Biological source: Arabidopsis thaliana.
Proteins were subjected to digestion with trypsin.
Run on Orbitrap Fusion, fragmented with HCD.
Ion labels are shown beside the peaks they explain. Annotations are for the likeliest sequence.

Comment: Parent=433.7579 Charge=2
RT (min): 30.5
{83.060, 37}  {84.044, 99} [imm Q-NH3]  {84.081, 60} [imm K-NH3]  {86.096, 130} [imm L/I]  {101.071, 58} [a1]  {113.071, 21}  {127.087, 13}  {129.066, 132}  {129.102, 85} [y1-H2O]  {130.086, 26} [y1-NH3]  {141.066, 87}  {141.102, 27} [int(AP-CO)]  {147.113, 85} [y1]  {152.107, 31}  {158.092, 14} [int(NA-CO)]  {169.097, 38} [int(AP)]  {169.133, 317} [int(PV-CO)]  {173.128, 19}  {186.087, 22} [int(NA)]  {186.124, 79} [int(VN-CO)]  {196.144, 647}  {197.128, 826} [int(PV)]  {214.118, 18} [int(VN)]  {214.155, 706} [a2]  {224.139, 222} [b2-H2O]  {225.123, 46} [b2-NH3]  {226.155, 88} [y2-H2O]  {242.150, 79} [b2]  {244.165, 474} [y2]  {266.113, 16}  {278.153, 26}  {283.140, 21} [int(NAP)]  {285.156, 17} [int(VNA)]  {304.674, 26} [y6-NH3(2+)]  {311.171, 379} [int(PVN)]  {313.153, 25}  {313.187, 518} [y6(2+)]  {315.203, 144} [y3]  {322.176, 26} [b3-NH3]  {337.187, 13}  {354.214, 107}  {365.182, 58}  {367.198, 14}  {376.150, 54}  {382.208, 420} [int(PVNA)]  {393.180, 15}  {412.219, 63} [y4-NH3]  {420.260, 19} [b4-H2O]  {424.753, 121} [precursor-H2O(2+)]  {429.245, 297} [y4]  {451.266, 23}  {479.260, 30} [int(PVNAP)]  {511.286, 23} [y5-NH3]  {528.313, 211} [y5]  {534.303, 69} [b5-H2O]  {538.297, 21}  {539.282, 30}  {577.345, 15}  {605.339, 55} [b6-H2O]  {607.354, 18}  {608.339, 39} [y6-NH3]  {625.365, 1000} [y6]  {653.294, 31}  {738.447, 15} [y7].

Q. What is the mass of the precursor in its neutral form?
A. 865.501 Da; that is (m/z − 1.00728) times 2.

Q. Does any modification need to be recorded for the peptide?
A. No, none to report.

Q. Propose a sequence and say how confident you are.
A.
1) QLPVNAPK [confident, 99%]

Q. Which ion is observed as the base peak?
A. m/z 625.365 is due to y6, that is, the last 6 residues (PVNAPK), charge 1+.

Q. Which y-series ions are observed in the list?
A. y1, y2, y3, y4, y5, y6 and y7.